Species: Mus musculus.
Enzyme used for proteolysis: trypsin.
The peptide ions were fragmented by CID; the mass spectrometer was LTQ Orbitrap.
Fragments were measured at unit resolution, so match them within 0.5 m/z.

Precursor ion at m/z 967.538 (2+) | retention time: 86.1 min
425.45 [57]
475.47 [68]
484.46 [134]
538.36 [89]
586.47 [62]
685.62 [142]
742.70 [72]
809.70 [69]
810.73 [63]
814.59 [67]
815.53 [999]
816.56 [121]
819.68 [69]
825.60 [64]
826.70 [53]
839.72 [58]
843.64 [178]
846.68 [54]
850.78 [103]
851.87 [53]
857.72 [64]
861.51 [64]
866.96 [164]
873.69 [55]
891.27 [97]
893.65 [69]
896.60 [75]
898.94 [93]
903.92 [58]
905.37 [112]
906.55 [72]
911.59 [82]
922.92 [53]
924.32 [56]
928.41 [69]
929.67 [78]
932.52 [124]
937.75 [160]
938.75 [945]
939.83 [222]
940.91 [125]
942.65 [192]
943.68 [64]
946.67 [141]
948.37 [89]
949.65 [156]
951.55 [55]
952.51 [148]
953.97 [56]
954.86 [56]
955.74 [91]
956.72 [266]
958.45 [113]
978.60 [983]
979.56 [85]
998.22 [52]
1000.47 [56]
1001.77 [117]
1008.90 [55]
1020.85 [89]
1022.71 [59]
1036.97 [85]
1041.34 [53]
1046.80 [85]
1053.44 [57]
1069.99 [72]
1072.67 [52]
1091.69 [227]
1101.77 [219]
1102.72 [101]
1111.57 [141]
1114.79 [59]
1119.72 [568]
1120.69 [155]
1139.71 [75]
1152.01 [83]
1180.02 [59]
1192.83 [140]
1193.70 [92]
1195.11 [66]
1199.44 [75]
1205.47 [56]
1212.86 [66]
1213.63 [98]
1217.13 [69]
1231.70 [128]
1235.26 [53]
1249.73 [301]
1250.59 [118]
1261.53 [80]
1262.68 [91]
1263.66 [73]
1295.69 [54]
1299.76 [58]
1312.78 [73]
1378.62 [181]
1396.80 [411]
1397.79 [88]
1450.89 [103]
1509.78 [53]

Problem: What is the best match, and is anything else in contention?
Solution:
* LVVLIFGTLYPAYSSYK | firm

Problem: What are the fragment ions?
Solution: 815.53 y(7), 978.60 y(8), 938.75 b(9)-H2O, 1119.72 b(10), 1396.80 y(12), 1249.73 y(11), 956.72 b(9), 1091.69 y(9), 939.83 b(9)-H2O M+1, 1101.77 b(10)-H2O, 843.64 b(8), 1120.69 b(10) M+1, 685.62 b(6), 1192.83 y(10), 484.46 y(4), 1231.70 y(11)-H2O, 816.56 y(7) M+1, 1250.59 y(11) M+1, 1450.89 b(13), 1102.72 b(10)-H2O M+1, 1193.70 y(10) M+1, 1397.79 y(12) M+1, 979.56 y(8) M+1, 742.70 b(7), 825.60 b(8)-H2O, 425.45 b(4)

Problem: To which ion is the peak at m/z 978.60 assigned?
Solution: The ion y(8) accounts for m/z 978.60: the last 8 residues (YPAYSSYK), charge 1+.